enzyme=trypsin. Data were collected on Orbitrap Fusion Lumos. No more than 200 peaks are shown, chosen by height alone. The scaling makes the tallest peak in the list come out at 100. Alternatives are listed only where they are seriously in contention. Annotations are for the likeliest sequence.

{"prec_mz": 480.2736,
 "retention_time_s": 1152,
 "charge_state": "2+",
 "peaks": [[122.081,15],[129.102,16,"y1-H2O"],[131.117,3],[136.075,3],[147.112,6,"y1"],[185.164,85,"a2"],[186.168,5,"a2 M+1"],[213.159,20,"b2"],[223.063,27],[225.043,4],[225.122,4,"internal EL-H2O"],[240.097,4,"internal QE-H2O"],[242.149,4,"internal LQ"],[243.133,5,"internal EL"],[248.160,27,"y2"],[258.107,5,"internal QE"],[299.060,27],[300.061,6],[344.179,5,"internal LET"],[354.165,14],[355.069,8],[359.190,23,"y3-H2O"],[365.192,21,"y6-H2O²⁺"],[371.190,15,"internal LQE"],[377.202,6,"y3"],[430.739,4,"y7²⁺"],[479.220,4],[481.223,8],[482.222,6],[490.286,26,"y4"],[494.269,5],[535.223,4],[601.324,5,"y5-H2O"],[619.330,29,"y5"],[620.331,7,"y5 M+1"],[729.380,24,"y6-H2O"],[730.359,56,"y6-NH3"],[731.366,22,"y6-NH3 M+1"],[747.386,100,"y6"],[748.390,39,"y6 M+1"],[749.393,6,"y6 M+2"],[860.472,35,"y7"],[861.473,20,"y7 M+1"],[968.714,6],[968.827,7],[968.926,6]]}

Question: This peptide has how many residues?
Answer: A total of 8 residues.

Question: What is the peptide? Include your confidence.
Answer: VLQELETK (very strong)

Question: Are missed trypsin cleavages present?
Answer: Zero.